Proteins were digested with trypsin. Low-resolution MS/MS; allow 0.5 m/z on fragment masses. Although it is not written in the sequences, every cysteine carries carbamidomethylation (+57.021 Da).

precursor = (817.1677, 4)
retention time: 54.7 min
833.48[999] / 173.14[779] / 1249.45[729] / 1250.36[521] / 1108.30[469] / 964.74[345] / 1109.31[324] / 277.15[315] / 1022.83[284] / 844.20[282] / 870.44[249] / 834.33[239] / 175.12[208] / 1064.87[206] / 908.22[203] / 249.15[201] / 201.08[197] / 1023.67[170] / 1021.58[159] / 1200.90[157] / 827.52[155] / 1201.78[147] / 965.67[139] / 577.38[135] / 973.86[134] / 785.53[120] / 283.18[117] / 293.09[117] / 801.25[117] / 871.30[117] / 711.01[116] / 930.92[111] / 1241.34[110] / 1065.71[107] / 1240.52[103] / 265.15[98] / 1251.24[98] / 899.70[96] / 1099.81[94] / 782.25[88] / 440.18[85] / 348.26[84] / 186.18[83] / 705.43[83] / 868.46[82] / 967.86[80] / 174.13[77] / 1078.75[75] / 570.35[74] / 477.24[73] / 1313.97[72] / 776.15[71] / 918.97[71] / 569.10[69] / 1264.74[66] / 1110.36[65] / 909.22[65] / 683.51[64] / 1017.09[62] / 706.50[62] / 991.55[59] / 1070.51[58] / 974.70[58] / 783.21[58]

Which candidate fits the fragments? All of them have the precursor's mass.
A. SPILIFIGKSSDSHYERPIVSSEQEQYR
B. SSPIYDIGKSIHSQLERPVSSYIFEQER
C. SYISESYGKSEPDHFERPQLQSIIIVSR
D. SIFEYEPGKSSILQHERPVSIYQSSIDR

It is D, SIFEYEPGKSSILQHERPVSIYQSSIDR. Ion types: b and y; matched: 4 for A, 5 for B, 5 for C and 24 for D.

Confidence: firm, 99%
Peak labels:
a2 173.14
y1 175.12
b2 201.08
b3 348.26
b4 477.24
y5 577.38
y6 705.43
y12++ 711.01
y22+++ 833.48
y14++ 844.20
y7 868.46
y15++ 908.22
y16++ 964.74
y25+++ 973.86
y26+++ 1022.83
y18++ 1064.87
b19++ 1099.81
y19++ 1108.30
y21++ 1200.90
y22++ 1249.45
y11 1264.74
y23++ 1313.97